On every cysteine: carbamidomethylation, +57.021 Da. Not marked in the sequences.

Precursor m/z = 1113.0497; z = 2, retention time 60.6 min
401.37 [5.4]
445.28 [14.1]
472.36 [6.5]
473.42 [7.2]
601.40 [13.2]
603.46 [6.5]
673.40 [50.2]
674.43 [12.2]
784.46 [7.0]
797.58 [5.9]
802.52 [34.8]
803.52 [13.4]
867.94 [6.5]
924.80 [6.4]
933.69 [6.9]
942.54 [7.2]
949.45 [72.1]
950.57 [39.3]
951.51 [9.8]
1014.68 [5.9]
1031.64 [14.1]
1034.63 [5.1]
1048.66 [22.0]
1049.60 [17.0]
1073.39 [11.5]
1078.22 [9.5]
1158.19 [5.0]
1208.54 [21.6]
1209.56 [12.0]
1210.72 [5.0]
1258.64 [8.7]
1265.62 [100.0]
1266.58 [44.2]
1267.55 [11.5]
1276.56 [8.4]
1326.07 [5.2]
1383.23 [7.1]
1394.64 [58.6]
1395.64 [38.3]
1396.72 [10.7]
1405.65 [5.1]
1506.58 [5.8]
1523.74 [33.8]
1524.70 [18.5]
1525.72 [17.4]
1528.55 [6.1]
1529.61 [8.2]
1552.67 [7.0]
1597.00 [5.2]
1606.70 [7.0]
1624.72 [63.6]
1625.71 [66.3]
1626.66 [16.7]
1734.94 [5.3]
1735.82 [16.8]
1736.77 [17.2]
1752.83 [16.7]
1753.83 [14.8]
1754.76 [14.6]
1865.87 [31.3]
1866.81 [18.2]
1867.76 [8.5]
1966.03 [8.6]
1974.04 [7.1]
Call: YPVLQTEEGCVFESNAILR, almost certain
Modified residues: only the fixed ones | Calculated monoisotopic mass: 2224.0834 Da | Matched intensity: 80% | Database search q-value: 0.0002
Peak assignments: 1265.62: y11 | 949.45: y8 | 1625.71: y14 isotope | 1624.72: y14 | 1394.64: y12 | 673.40: y6 | 1266.58: y11 isotope | 950.57: y8 isotope | 1395.64: y12 isotope | 802.52: y7 | 1523.74: y13 | 1865.87: y16 | 1048.66: y9 | 1208.54: y10 | 1524.70: y13 isotope | 1866.81: y16 isotope | 1049.60: y9 isotope | 1735.82: y15-NH3 or b15-H2O | 1752.83: y15 | 445.28: a4 | 1031.64: y18 2+ or y9-NH3 | 803.52: y7 isotope | 601.40: b5 | 674.43: y6 isotope | 1209.56: y10 isotope | 1258.64: b11-H2O | 1276.56: b11 | 942.54: b8-H2O | 473.42: b4 | 1606.70: y14-H2O | 784.46: y7-H2O | 1552.67: b13 | 933.69: y16 2+ | 472.36: y4 | 867.94: y15-H2O 2+ | 1506.58: y13-NH3 | 401.37: y3 | 1734.94: y15-H2O | 1405.65: b12-H2O

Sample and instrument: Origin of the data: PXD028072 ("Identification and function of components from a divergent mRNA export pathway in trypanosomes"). Organism(s): Trypanosoma cruzi Dm28c. Conditions of this sample: strain: Dm28c; genotype: wild type. Cleaved with trypsin. The instrument in this experiment was LTQ Orbitrap XL ETD. Fragment masses are of low resolution, good to about 0.5 m/z.